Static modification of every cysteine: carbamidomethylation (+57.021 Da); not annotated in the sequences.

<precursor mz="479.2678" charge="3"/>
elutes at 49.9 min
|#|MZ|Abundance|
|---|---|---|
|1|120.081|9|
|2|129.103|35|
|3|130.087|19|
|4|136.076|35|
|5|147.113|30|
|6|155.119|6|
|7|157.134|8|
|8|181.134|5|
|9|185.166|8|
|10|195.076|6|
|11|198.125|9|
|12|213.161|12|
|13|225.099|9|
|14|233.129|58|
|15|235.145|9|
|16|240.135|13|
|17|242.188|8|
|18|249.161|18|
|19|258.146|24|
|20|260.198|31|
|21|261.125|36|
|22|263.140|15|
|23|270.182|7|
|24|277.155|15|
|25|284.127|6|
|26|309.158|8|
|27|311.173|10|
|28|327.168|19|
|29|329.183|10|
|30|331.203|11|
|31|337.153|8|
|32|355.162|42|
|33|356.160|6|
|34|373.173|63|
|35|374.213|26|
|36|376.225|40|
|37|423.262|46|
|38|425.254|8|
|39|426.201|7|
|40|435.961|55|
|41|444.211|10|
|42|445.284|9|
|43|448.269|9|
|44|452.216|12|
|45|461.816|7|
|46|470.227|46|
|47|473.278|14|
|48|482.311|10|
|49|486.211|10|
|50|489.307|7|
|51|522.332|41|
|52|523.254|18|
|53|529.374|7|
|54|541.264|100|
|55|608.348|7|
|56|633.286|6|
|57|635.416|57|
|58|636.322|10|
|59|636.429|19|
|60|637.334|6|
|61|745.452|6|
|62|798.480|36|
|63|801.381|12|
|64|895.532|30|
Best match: KEDPAPYLVYLK [very high, 99%]
Mods: none
Monoisotopic mass: 1434.7759 Da
Precursor mass error: +4.0 ppm
Explained intensity: 74%
Bonds covered: 10 of 11
Protein's organism: Homo sapiens
Precursor neutral mass: 1434.782 Da
Marked peaks: b5 541.26 | b3 373.17 | internal-PY-CO 233.13 | y5 635.42 | y3 423.26 | b4 470.23 | b3-H2O 355.16 | y4 522.33 | internal-YLV 376.23 | y6 798.48 | internal-PY 261.13 | y1-H2O 129.10 | Y immonium 136.08 | y2 260.20 | y1 147.11 | y7 895.53 | b2 258.15 | y1-NH3 130.09 | b5-H2O 523.25 | internal-YL-CO 249.16 | internal-YL 277.16 | internal-VY 263.14 | internal-PYLV 473.28 | b2-H2O 240.14 | b7 801.38 | internal-LV 213.16 | b4-H2O 452.22 | y7^2 448.27 | internal-VY-CO 235.15 | internal-LV-CO 185.17 | y2-H2O 242.19 | internal-LVYL 489.31 | internal-DPA 284.13

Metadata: The sample was taken from Homo sapiens. The fragments were produced by HCD.